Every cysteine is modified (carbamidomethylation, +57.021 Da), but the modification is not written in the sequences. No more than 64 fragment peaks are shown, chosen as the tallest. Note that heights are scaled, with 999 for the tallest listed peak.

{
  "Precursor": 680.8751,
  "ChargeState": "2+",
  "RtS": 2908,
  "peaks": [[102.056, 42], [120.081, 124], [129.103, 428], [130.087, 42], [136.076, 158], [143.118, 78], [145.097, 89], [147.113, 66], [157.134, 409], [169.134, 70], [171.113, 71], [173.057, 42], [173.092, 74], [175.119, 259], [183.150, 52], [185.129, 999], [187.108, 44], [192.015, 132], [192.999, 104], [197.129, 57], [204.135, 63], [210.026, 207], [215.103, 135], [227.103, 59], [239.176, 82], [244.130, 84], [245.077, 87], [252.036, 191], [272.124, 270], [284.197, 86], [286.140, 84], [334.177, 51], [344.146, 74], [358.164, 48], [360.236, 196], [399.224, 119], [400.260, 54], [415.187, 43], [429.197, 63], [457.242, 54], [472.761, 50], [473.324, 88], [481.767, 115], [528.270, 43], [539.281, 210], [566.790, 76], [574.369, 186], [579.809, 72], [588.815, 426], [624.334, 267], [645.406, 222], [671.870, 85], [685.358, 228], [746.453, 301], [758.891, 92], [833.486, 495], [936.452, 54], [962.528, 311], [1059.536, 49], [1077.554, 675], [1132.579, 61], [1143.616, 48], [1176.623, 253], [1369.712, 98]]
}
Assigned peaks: 185.129 (b2), 1077.554 (y10), 833.486 (y8), 588.815 (y11^2), 157.134 (a2), 962.528 (y9), 746.453 (y7), 624.334 (y12^2), 175.119 (y1), 1176.623 (y11), 645.406 (y6), 539.281 (y10^2), 360.236 (y3), 574.369 (y5), 215.103 (VD internal), 399.224 (b4), 481.767 (y9^2), 145.097 (TA-CO internal), 473.324 (y4), 245.077 (DE internal), 284.197 (b3), 671.870 (precursor-H2O^2), 286.140 (AVD internal), 143.118 (AV-CO internal), 173.092 (TA internal), 344.146 (VDE internal), 579.809 (y11-H2O^2), 171.113 (AV internal), 472.761 (y9-H2O^2), 1059.536 (y10-H2O), 187.108 (VD-CO internal), 528.270 (b5), 102.056 (immonium E)
Best hit: LAVDESTATIGKR (0.99)
Modified residues: none
Mass error: -0.1 ppm
Matched intensity: 68%
Bonds covered: 11 of 12
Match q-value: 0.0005
Organism: Ectocarpus siliculosus

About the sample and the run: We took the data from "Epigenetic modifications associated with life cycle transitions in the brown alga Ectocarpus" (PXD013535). Derived from Ectocarpus siliculosus. Experimental condition: strain: Ec32; material: histones from isolated nuclei; extract: acid-extracted histones, SDS-PAGE gel band, protease digest. Digestion enzyme: trypsin. Instrument: Q Exactive HF-X, HCD.